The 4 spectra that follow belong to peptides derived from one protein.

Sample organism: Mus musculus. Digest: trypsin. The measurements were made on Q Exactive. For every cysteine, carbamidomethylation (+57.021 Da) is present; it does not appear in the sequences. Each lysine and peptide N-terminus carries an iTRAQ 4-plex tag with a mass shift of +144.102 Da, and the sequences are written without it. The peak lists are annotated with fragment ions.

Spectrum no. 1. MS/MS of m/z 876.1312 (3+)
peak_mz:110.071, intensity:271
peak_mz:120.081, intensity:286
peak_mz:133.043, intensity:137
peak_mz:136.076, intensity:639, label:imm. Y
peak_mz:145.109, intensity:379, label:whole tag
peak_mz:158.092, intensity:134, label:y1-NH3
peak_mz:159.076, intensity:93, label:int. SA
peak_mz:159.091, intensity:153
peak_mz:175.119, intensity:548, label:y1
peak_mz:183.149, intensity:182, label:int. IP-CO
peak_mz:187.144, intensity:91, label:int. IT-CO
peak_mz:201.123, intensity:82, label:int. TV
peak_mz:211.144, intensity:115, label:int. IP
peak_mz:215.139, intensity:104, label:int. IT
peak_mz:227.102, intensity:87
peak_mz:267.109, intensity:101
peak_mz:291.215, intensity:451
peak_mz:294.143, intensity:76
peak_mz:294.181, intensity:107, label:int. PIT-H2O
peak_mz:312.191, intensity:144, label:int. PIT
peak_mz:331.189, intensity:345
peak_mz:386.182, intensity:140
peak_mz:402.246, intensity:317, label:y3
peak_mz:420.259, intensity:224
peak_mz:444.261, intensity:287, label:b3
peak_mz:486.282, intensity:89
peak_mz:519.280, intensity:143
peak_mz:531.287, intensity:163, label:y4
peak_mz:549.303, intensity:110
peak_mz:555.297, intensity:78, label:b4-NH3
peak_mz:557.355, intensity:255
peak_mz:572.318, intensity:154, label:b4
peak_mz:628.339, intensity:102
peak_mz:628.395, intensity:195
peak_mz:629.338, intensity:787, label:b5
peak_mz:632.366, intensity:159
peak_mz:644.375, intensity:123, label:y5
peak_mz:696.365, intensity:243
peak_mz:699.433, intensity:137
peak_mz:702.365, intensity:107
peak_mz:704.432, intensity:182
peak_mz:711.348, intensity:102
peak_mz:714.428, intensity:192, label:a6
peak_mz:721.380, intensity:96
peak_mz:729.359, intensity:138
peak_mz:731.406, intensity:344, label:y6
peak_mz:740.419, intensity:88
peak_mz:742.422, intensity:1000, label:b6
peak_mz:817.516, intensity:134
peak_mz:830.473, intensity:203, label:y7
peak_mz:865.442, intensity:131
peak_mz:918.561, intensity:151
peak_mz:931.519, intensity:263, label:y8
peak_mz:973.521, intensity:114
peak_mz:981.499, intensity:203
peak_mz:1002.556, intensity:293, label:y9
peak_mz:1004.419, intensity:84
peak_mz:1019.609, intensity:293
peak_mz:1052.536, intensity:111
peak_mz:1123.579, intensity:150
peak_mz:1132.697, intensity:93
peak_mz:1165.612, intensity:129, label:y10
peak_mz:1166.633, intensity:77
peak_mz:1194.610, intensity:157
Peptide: ALDQGIPITSASYYATVSLEQVR, probability 0.99

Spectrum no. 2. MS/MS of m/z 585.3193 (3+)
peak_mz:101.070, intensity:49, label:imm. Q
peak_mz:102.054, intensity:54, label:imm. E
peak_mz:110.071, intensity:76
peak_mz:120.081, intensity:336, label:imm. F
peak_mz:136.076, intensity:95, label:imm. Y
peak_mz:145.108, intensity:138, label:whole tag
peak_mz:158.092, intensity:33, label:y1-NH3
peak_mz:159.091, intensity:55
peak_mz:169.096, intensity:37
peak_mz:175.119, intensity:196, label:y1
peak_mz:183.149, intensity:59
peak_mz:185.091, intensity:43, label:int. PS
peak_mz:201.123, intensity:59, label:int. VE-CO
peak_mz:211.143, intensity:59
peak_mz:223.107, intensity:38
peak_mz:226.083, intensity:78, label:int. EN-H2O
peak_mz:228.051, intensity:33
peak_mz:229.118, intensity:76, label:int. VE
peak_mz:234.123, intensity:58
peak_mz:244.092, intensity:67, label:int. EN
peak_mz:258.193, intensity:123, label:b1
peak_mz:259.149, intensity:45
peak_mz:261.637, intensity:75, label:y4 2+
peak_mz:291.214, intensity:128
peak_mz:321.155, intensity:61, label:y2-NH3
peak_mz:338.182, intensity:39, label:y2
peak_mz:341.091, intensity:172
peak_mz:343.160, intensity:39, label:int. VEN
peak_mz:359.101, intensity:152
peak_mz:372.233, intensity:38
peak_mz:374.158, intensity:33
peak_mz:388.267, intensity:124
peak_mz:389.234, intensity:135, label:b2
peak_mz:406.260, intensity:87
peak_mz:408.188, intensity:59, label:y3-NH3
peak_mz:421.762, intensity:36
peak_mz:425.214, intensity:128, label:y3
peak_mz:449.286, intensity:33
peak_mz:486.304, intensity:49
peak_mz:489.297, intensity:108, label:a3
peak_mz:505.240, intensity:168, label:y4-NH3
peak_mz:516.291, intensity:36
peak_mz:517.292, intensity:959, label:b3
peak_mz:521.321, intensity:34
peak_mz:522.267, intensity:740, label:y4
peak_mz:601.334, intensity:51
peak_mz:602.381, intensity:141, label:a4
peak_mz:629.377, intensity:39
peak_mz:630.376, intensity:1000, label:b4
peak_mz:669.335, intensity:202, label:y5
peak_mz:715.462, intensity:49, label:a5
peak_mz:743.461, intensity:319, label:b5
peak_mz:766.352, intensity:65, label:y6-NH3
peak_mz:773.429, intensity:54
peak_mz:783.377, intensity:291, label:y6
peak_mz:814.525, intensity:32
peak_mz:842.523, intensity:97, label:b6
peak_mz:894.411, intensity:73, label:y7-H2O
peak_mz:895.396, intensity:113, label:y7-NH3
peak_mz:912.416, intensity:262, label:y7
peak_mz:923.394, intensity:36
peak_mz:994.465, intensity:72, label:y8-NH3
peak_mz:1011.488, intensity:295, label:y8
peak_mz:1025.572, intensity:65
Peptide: LMQLIVENFPSYR, probability 0.99

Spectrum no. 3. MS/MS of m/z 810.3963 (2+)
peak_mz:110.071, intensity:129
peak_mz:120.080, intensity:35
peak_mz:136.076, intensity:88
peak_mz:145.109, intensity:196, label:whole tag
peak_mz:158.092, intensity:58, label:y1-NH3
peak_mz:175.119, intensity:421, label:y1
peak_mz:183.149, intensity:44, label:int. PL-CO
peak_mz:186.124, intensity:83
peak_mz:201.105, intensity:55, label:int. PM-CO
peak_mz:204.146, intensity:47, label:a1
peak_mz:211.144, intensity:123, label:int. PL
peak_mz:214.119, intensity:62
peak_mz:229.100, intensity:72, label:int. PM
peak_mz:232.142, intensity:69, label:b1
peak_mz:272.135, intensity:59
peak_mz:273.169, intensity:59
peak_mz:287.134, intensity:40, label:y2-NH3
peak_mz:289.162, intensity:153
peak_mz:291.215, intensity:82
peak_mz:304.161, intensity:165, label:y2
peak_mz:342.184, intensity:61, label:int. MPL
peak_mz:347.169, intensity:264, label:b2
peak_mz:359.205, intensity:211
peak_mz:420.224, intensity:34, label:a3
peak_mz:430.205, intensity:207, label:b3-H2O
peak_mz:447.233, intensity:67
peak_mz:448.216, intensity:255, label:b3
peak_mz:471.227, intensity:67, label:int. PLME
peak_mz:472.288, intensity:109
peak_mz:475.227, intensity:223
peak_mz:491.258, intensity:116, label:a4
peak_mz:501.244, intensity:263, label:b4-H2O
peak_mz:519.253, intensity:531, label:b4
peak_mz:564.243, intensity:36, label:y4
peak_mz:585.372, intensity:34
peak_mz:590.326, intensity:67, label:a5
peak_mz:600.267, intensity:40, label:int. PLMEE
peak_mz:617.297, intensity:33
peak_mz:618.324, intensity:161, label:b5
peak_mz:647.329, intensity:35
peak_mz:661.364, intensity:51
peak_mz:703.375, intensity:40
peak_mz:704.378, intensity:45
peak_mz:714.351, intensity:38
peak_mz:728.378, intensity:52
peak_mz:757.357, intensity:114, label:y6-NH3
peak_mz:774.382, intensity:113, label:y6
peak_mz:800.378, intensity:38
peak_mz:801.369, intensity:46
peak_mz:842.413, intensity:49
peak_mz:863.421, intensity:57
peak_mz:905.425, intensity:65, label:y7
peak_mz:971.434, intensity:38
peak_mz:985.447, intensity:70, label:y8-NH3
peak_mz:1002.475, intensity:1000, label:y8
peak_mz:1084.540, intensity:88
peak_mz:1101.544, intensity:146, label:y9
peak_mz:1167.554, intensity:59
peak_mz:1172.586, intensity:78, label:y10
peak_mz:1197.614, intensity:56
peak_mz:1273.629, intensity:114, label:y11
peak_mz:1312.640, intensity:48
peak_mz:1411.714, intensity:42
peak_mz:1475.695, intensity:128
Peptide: SDTAVPMPLMEER, probability 0.99

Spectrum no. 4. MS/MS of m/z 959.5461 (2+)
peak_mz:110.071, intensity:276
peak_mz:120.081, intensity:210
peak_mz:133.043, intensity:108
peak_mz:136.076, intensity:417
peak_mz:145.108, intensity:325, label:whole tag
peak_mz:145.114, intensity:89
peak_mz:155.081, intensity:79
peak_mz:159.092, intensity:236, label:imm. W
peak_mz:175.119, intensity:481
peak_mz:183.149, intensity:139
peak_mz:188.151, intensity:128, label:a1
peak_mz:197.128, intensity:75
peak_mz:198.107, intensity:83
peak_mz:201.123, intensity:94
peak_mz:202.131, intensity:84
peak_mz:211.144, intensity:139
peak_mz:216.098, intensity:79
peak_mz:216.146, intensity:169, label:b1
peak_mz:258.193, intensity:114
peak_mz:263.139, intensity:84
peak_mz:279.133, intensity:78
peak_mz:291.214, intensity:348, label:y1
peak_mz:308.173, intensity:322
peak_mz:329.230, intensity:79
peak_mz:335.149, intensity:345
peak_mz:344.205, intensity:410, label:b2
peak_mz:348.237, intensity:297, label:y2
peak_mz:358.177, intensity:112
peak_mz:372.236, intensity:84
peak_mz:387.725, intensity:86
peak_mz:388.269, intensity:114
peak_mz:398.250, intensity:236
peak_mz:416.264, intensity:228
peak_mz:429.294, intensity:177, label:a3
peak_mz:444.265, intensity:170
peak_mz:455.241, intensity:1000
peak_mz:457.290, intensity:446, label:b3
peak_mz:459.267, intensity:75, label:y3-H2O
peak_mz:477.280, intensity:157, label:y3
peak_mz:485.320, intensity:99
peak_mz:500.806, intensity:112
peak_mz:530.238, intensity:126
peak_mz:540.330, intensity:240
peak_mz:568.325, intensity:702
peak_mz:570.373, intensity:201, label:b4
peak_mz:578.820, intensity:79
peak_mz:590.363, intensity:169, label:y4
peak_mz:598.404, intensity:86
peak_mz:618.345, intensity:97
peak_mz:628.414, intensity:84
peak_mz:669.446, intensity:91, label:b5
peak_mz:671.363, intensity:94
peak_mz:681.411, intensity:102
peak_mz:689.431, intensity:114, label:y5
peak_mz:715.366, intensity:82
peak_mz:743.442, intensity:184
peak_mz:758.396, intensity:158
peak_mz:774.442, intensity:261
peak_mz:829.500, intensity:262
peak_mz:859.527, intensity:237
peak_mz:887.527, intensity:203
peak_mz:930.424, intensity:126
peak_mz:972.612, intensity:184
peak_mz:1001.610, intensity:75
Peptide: AQILVADTWSVLEGK, probability 0.99

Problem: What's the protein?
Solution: Queuosine 5'-phosphate N-glycosylase/hydrolase (QNG1, G3X8U3).

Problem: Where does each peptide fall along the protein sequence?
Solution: ALDQGIPITSASYYATVSLEQVR (107-129), SDTAVPMPLMEER (134-146), LMQLIVENFPSYR (179-191), AQILVADTWSVLEGK (207-221).

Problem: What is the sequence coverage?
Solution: Coverage = 64/338 residues = 19%.